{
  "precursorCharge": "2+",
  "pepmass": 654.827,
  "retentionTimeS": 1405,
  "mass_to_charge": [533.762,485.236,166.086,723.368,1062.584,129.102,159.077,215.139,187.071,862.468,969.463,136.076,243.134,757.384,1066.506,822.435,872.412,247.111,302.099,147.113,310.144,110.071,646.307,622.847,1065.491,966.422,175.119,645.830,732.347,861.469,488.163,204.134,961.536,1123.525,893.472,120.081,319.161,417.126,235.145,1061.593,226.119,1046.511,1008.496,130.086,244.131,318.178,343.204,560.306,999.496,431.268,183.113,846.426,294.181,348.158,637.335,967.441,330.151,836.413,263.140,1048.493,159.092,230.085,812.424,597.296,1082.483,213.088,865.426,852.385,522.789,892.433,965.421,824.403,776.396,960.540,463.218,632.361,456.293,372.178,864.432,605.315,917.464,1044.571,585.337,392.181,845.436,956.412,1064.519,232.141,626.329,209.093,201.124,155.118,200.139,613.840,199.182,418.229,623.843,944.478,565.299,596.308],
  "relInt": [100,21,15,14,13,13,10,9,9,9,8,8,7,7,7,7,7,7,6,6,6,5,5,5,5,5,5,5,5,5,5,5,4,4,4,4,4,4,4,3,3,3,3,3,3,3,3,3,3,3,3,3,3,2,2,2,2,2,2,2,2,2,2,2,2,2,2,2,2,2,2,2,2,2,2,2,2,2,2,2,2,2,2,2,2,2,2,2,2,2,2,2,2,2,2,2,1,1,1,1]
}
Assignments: y1 = 175.12 | a2 = 215.14 | b2 = 243.13 | int. GDE = 302.10 | int. N(deam)GDE = 417.13 | y4 = 456.29 | y9(2+) = 485.24 | y10(2+) = 533.76 | y5 = 585.34 | p-NH3(2+) = 646.31 | y7 = 757.38 | y8 = 872.41 | y9 = 969.46 | y10 = 1066.51
Peptide call: LEPPN(deam)GDELPAR
Match probability: 99%
Chemical formula: C56H89N15O21 | Theoretical neutral mass: 1307.6357 Da | Share of listed intensity explained: 38% | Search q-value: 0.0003 | Precursor neutral mass: 1307.639 Da | Residues whose order the peaks leave open: L1-E2, G6-D7, L9-A11

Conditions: Sample species: Scophthalmus maximus. Sample details: material: liver lipid droplets; time: 48 hours post-injection; treatment: PBS injection (control). The peptides result from digestion with trypsin. Run on Q Exactive HF, fragmented with HCD.